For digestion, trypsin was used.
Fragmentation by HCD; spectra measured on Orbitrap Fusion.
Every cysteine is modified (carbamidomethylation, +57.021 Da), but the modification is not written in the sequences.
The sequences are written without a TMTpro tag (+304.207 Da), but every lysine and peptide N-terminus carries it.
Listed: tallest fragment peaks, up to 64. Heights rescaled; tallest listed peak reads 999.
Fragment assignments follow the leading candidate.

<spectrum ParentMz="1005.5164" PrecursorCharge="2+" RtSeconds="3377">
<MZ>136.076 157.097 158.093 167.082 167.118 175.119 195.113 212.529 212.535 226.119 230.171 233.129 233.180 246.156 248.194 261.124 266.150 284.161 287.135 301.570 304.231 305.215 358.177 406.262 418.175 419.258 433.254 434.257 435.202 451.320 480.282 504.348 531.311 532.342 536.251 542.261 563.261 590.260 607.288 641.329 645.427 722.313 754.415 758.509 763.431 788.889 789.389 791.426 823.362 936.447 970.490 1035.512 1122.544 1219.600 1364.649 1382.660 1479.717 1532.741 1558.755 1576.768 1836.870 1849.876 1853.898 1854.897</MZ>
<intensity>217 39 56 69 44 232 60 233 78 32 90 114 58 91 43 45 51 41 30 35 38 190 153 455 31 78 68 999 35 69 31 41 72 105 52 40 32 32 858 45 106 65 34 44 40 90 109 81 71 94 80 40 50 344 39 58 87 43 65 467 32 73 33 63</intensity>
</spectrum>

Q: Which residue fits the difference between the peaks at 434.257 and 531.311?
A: A gap of 97.054 fits proline (P), residue mass 97.053.

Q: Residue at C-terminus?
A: Residue: arginine (R).

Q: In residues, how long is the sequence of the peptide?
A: It contains 15 residues.

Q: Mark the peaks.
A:
ion	m/z
imm. Y	136.076
y1-NH3	158.093
int. PP-CO	167.118
y1	175.119
int. PP	195.113
int. PY-CO	233.129
int. PY	261.124
int. PSV-H2O	266.150
int. PSV	284.161
y2-NH3	287.135
whole tag	305.215
int. PPY	358.177
a1	406.262
y3-NH3	418.175
b1	434.257
y3	435.202
b2	531.311
y4	536.251
int. PPYPS	542.261
y5-NH3	590.260
y5	607.288
int. PPYPSV	641.329
y6	722.313
a4	763.431
y14++	788.889
y14++ M+1	789.389
b4	791.426
y7	823.362
y8	936.447
y9	1035.512
y10	1122.544
y11	1219.600
y12-H2O	1364.649
y12	1382.660
y13	1479.717
y14-H2O	1558.755
y14	1576.768

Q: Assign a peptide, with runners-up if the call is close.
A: EPPYPSVLTDATMER [99%]

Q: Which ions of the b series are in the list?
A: b1, b2 and b4.

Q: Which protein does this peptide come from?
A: Pleckstrin homology domain-containing family M member 2 (Plekhm2, D4A932), residues 720 to 734; it is shared, with other genes numbering 1.

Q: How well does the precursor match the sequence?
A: By calculation the m/z is 1005.5123, which means an error of +4.1 ppm.

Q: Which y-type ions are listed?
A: y1, y3, y4, y5, y6, y7, y8, y9, y10, y11, y12, y13 and y14.